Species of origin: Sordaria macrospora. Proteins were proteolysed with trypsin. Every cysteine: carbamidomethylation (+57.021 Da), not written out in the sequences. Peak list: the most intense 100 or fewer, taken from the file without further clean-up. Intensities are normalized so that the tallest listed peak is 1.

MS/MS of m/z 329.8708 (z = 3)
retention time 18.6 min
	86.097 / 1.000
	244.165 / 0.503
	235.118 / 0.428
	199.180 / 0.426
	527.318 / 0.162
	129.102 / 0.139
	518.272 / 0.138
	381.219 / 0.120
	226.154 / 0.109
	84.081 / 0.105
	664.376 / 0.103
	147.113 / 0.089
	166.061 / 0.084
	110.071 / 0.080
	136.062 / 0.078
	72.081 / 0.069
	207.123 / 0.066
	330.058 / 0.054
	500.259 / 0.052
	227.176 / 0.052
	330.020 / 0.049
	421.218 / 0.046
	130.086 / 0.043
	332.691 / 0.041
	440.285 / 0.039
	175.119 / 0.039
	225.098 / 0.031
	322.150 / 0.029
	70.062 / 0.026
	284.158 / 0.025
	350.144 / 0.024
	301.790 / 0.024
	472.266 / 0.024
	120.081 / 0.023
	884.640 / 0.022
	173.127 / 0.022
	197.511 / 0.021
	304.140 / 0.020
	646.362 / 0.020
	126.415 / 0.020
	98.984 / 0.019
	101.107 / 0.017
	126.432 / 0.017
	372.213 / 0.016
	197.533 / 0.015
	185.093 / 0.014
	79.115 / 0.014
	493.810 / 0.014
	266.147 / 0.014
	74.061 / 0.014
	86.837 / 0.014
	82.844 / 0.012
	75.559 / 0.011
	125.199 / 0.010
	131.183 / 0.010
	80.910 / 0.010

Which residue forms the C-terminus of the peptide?
Residue: lysine (K).

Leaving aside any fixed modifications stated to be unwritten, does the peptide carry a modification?
Modifications to report: none.

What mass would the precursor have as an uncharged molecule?
That works out to 986.591 Da: (m/z − 1.00728) × 3.

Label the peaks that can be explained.
m/z 86.097: imm(L/I)
m/z 244.165: y2
m/z 235.118: int. PH
m/z 199.180: a2
m/z 527.318: y5
m/z 129.102: y1-H2O
m/z 518.272: int. PHSPV
m/z 381.219: y7++
m/z 226.154: y2-H2O
m/z 84.081: imm(K-NH3)
m/z 664.376: y6
m/z 147.113: y1
m/z 110.071: imm(H)
m/z 72.081: imm(V)
m/z 207.123: int. PH-CO
m/z 227.176: b2
m/z 421.218: int. HSPV
m/z 130.086: y1-NH3
m/z 332.691: y6++
m/z 440.285: y4
m/z 225.098: int. HS
m/z 322.150: int. PHS
m/z 284.158: int. SPV
m/z 304.140: int. PHS-H2O
m/z 646.362: y6-H2O
m/z 101.107: imm(K)
m/z 372.213: y7-H2O++
m/z 185.093: int. SP
m/z 266.147: int. SPV-H2O
m/z 74.061: y1++

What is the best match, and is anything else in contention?
- LLPHSPVPK [99%]